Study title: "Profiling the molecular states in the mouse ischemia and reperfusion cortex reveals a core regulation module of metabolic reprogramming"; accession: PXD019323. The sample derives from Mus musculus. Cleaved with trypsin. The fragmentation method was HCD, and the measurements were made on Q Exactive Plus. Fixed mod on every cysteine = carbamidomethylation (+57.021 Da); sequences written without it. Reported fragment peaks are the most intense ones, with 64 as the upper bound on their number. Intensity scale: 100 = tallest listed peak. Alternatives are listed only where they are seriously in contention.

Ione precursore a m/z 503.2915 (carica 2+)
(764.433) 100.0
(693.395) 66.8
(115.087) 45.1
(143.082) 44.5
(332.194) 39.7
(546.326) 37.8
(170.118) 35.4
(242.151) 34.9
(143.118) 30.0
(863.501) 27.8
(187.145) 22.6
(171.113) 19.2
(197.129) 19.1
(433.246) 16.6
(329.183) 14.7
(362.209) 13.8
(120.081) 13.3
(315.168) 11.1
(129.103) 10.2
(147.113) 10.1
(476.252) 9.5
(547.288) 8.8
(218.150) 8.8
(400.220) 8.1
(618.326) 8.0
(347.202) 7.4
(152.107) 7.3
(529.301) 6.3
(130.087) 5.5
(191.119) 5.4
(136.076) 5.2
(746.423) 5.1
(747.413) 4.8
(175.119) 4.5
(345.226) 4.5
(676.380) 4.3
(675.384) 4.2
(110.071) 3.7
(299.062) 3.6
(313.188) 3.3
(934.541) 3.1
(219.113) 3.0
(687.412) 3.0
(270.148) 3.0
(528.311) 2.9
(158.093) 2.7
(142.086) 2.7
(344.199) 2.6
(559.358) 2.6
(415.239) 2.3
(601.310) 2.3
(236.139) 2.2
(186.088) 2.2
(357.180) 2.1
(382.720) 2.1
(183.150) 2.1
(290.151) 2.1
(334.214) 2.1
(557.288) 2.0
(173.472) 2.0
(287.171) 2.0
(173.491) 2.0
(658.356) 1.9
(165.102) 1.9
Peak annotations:
ion	m/z
y1+	147.113
y2+	218.150
y3+	332.194
y4+	546.326
y5+	693.395
y5++	347.202
y6+	764.433
y6++	382.720
y7+	863.501
y8+	934.541
b2+	143.082
b3+	242.151
b4+	313.188
y1-H2O+	129.103
y1-NH3+	130.087
y3-NH3+	315.168
y4-NH3+	529.301
y6-NH3+	747.413
b6-NH3++	329.183
a2+	115.087
int AV-CO	143.118
int NA-CO	158.093
int AV	171.113
int NA	186.088
int AF-CO	191.119
int AF	219.113
int FK[hydroxyisobutyryl]-CO	334.214
int FK[hydroxyisobutyryl]	362.209
int K[hydroxyisobutyryl]NA	400.220
int AFK[hydroxyisobutyryl]	433.246
int FK[hydroxyisobutyryl]N	476.252
int AFK[hydroxyisobutyryl]N	547.288
F immonium	120.081
Potential peptides:
1. AAVAFK[hydroxyisobutyryl]NAK: good, 90%
Molecular formula: C46H76N12O13; Monoisotopic mass: 1004.5655 Da; Matched intensity: 79%; Bond coverage: 8 of 8; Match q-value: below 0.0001; Source protein: Gamma-soluble NSF attachment protein (Napg, Q9CWZ7); Residues: 41-49; Taxon: Mus musculus; Precursor neutral mass: 1004.568 Da